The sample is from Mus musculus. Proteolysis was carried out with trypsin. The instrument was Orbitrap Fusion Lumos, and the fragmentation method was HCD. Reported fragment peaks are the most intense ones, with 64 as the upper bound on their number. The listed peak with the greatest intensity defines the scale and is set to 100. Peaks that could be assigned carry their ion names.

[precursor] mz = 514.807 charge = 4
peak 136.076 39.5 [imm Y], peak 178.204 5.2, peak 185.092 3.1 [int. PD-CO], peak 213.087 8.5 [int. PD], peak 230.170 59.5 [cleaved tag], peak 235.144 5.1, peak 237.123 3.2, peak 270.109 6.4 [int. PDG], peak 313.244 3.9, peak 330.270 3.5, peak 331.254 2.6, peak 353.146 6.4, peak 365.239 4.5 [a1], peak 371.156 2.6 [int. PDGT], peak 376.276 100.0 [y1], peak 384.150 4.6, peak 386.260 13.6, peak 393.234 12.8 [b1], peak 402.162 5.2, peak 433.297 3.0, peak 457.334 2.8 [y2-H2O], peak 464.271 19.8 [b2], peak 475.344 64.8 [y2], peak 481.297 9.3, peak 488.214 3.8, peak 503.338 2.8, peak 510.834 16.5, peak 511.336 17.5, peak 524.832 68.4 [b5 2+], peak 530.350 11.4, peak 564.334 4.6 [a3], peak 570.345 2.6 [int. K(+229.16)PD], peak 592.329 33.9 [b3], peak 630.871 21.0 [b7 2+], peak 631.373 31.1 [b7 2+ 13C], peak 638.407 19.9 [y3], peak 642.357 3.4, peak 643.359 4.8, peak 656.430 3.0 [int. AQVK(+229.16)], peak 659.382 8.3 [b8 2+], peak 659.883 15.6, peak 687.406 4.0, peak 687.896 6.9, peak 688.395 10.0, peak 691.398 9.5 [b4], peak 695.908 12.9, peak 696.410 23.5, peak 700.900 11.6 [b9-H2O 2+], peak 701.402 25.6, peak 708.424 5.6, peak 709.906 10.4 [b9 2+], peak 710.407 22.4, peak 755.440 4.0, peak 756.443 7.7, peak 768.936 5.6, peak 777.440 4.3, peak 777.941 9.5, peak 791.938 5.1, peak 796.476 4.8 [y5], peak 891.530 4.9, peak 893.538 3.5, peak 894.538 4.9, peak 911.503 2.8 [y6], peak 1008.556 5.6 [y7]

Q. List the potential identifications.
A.
1. (+229.16)-YAQVK(+229.16)PDGTYVK(+229.16), firm, 99%

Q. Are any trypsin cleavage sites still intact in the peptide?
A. None present.